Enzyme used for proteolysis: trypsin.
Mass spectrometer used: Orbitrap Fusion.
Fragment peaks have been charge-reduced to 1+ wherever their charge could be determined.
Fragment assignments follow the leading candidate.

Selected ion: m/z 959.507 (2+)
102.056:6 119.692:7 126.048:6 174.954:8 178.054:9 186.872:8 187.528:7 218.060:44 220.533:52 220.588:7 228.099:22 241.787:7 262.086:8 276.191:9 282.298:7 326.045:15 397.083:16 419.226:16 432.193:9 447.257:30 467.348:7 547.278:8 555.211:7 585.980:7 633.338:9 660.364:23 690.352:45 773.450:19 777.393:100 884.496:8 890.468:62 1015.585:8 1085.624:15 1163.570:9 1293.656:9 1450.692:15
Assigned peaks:
b2: 218.060
y4: 419.226
b4: 432.193
y5: 547.278
y6: 660.364
y7: 773.450
y8-NH3: 884.496
y10: 1085.624
Proposed peptide: GC[Carbamidomethyl]ITATTQALQILQNTGK (high, 90%)
Chemical formula: C80H140N24O28S
Explained intensity: 22%
Bonds covered: 7 of 17
Residues the ladder does not order: G1-C2, I3-T4, A5-Q8, A9-Q11, N15-K18